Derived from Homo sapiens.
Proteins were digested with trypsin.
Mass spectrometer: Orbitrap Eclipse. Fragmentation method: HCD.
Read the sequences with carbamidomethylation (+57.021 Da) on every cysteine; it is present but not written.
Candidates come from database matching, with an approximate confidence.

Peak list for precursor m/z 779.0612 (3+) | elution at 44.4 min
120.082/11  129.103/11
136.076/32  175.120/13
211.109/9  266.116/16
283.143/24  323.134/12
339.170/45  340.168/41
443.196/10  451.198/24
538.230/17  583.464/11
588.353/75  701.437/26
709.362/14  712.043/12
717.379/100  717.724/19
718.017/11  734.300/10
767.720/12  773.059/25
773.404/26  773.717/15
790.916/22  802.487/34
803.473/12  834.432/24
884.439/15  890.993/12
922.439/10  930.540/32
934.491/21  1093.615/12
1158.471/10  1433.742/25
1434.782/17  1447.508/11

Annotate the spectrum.
* 120.082 = imm F
* 136.076 = imm Y
* 175.120 = y1
* 266.116 = b3-NH3
* 283.143 = b3
* 323.134 = b4-NH3
* 340.168 = b4
* 451.198 = b5-NH3
* 538.230 = b6-NH3
* 588.353 = y5
* 701.437 = y6
* 717.379 = y12²⁺
* 773.059 = parent-H2O³⁺
* 790.916 = y13²⁺
* 802.487 = y7
* 834.432 = y14²⁺
* 884.439 = b9-H2O
* 930.540 = y8
* 934.491 = y16²⁺
* 1093.615 = y9
* 1433.742 = y12

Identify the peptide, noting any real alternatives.
QGPGQSLSFPENYQTLPKSTR
Match probability: 0.99
Runners-up: -

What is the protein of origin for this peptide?
Pleckstrin homology domain-containing family A member 7 (PLEKHA7, Q6IQ23), residues 458 to 478.

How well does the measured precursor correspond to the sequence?
The m/z calculates to 779.0608, so the error is +0.6 ppm.

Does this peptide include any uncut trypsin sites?
Missed cleavages: 1; C-terminal to K18.

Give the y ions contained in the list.
y1, y5, y6, y7, y8, y9, y12, y13, y14 and y16.